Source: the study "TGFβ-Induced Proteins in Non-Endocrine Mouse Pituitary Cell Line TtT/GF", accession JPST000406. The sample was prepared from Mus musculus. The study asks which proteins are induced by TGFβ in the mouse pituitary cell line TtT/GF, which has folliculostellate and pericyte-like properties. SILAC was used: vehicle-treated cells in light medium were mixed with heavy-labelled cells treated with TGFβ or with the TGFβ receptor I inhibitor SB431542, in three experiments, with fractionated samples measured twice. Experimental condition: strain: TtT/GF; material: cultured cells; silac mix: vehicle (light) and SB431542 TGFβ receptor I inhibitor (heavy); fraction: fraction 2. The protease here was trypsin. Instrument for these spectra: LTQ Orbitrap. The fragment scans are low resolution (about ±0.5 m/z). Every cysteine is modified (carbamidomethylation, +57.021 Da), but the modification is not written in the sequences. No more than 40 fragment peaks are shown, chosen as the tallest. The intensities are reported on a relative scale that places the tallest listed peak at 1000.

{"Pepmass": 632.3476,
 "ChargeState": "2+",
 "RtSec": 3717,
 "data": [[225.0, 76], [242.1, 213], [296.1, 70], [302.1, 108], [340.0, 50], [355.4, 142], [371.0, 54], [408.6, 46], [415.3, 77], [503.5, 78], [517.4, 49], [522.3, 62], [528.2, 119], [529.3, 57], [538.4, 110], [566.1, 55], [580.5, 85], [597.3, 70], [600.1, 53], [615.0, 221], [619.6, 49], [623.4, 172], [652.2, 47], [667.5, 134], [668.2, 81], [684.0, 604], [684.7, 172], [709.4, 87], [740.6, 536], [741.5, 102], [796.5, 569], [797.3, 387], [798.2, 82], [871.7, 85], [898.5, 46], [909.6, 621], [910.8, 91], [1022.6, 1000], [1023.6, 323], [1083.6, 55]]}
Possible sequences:
- IQLLEEELDR(+6) - secure, 99%
Error: -0.6 ppm
Matched intensity: 49%
Cleavages seen: 6 of 9
Source protein: Tropomyosin alpha-4 chain (Tpm4, Q6IRU2)
Organism: Mus musculus
Measured neutral mass: 1262.681 Da
Order not fixed by the main ion series: I1-Q2, E7-D9
Explained peaks: [(538.4, "y4"), (667.5, "y5"), (796.5, "y6"), (909.6, "y7"), (1022.6, "y8"), (242.1, "b2"), (355.4, "b3"), (1083.6, "b9"), (580.5, "b5-NH3"), (623.4, "precursor-H2O^2"), (1023.6, "y8 M+1")]